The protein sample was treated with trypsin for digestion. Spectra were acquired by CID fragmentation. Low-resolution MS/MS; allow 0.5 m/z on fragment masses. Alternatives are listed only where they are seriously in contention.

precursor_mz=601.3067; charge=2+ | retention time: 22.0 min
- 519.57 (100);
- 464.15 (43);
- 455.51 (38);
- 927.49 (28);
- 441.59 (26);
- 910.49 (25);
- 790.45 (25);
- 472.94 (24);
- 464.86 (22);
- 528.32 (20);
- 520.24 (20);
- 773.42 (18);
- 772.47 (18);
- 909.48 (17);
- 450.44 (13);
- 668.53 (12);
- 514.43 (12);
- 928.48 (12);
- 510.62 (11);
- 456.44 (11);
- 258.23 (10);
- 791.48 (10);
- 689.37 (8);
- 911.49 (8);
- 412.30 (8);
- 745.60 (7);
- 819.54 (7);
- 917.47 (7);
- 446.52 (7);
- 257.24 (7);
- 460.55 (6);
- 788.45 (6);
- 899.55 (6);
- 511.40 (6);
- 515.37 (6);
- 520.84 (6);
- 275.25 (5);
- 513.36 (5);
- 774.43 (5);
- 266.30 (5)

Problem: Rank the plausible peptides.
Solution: QREVGGYHQK [0.99]

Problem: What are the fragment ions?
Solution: 258.23 = y2-NH3+, 275.25 = y2+, 412.30 = y3+, 450.44 = y8-H2O++, 455.51 = b8-H2O++, 464.15 = b8++, 513.36 = b4+, 519.57 = b9-H2O++, 528.32 = b9++ or y9-H2O++, 689.37 = y6+, 772.47 = b7-H2O+, 773.42 = b7-NH3+, 774.43 = b7-NH3+ iso1, 788.45 = y7+, 790.45 = b7+, 791.48 = b7+ iso1, 909.48 = b8-H2O+, 910.49 = b8-NH3+, 911.49 = b8-NH3+ iso1, 917.47 = y8+, 927.49 = b8+, 928.48 = b8+ iso1

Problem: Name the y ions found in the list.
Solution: y2, y3, y6, y7 and y8.